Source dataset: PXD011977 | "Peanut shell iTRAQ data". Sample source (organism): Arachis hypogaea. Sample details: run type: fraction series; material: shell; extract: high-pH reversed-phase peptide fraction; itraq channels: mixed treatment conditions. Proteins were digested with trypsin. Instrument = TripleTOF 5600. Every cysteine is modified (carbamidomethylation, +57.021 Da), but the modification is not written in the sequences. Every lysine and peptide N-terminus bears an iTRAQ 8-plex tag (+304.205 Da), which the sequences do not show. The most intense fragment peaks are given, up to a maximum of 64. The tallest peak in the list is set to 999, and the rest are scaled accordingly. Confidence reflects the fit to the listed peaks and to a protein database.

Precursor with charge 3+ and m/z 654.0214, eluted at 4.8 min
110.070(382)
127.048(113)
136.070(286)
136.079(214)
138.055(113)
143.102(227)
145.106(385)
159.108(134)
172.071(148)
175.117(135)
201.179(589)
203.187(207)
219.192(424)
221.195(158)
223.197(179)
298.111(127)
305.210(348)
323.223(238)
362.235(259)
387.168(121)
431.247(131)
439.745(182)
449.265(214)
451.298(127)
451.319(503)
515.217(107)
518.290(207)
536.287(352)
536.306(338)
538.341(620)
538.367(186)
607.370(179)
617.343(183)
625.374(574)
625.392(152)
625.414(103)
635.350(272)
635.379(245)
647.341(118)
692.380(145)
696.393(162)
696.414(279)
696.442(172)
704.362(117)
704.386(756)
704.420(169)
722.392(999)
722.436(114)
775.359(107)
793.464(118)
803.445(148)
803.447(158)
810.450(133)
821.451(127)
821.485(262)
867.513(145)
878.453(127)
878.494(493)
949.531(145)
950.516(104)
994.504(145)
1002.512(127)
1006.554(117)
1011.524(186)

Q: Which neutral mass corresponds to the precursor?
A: 1959.042 Da, the result of (m/z minus 1.00728) times 3.

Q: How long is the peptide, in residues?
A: Length: 16 residues.

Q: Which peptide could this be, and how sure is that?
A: GSSVSVGAGSGNASSK - secure, 99%

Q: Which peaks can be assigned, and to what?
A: 451.319 -> y1 | 538.341 -> y2 | 625.374 -> y3 | 696.414 -> y4 | 810.450 -> y5 | 1011.524 -> y8 | 362.235 -> b1 | 449.265 -> b2 | 536.306 -> b3 | 635.379 -> b4 | 722.392 -> b5 | 821.451 -> b6 | 878.494 -> b7 | 949.531 -> b8 | 1006.554 -> b9 | 607.370 -> y3-18 | 994.504 -> y8-17 | 704.362 -> y13-17^2+ | 431.247 -> b2-18 | 518.290 -> b3-18 | 704.386 -> b5-18 | 803.447 -> b6-18 | 172.071 -> internal GN | 305.210 -> cleaved tag

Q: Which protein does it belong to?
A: YTH domain-containing family protein (Ahy_B08g090925, A0A444Y0Y0), residues 336 to 351 (other genes whose proteins hold it: 1).

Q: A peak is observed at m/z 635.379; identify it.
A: m/z: 635.379 | Ion: b4 | Description: the first 4 residues (GSSV), charge 1+

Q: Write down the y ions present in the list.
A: y1, y2, y3, y4, y5 and y8.

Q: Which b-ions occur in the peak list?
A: b1, b2, b3, b4, b5, b6, b7, b8 and b9.